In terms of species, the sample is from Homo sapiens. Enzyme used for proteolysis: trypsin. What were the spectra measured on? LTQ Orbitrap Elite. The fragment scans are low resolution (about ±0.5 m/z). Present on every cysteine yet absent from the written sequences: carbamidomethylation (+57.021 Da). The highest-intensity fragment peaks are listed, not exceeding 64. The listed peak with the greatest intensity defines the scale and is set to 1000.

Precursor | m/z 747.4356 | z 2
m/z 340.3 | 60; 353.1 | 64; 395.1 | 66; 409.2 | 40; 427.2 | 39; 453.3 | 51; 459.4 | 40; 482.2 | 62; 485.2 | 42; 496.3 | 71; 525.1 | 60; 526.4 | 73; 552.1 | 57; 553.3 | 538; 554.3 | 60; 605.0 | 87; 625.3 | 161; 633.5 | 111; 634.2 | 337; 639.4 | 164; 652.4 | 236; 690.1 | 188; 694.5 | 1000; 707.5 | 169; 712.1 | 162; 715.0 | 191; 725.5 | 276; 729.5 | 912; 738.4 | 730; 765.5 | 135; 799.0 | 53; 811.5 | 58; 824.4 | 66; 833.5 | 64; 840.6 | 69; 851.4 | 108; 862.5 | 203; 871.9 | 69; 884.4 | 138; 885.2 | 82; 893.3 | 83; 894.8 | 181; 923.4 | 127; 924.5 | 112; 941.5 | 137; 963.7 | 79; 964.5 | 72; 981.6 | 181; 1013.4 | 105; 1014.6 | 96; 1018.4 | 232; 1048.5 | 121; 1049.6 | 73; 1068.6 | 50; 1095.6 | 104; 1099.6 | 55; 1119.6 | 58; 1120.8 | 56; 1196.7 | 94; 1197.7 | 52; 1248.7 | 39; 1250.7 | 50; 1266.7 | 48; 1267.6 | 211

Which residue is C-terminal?
Arginine [R].

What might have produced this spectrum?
{"ILATNSELVGTLTR[+6.0201]": 0.99}

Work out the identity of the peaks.
395.1: y3; 553.3: y5; 652.4: y6; 765.5: y7; 981.6: y9; 1095.6: y10; 1196.7: y11; 1267.6: y12; 634.2: y12 2+; 729.5: b7; 941.5: b9; 1099.6: b11; 1250.7: y12-NH3; 824.4: b8-H2O; 923.4: b9-H2O; 485.2: a5; 738.4: p-H2O 2+; 554.3: y5 13C; 1197.7: y11 13C

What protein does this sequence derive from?
Transcription initiation factor TFIID subunit 4 (TAF4, O00268), residues 852 to 865.

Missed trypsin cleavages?
No missed sites.

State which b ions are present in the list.
b7, b9 and b11.